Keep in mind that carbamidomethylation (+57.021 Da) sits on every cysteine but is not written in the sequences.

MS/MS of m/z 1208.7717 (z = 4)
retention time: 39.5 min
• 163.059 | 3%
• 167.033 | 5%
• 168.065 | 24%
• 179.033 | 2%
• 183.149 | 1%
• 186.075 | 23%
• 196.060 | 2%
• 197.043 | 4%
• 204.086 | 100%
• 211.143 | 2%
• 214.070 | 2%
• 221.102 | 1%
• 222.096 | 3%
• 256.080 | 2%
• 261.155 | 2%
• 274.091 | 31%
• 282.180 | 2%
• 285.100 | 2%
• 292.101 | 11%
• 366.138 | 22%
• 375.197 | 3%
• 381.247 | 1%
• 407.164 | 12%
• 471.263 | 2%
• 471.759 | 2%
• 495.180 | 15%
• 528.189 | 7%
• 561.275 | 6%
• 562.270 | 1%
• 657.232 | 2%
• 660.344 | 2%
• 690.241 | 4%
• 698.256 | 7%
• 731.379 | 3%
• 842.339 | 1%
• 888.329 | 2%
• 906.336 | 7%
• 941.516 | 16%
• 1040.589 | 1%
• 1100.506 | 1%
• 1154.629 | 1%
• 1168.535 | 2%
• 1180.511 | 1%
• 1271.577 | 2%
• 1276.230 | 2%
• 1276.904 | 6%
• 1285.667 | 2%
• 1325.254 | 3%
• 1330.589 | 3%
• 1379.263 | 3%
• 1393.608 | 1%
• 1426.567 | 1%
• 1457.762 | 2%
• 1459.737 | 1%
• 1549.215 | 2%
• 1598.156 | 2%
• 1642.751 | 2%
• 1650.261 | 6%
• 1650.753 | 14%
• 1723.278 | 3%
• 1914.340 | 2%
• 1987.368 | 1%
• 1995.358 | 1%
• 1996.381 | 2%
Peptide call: M(ox)HYDQSQPPYYN(HexNAc4Hex3Fuc1NeuAc1)VTAMNVPIAVWNGGK, 0.90
Chemical formula: C206H311N41O88S2 | Monoisotopic mass: 4831.0563 Da | Share of listed intensity explained: 76% | Bonds covered: 13 of 26 | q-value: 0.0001 | Neutral mass: 4831.058 Da | Residues the ladder does not order: M1-H2, Y3-Q7, P8-Y11, N12-V13, T14-A15, P19-I20, G25-K27
Explained peaks: 168.065 -> HexNAc-2H2O oxonium, 183.149 -> PI-CO internal, 186.075 -> HexNAc-H2O oxonium, 204.086 -> HexNAc oxonium, 211.143 -> PI internal, 221.102 -> b2-CH4SO, 261.155 -> y3, 274.091 -> NeuAc-H2O oxonium, 282.180 -> PIA internal, 285.100 -> b2, 292.101 -> NeuAc oxonium, 366.138 -> HexHexNAc oxonium, 375.197 -> y4, 381.247 -> VPIA internal, 471.263 -> y9^2+, 528.189 -> Hex2HexNAc oxonium, 561.275 -> y5, 657.232 -> HexHexNAcNeuAc oxonium, 660.344 -> y6, 731.379 -> y7, 842.339 -> b7-CH4SO, 888.329 -> b7-H2O, 906.336 -> b7, 941.516 -> y9, 1040.589 -> y10, 1100.506 -> Y1^3+, 1154.629 -> y11, 1276.230 -> Y4^3+, 1285.667 -> y12, 1426.567 -> b11, 1457.762 -> y14, 1650.261 -> Y1^2+, 1650.753 -> Y1^2+ isotope, 1723.278 -> Y1+Fuc^2+

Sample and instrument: Proteolysis: trypsin. The experiment used HCD for fragmentation.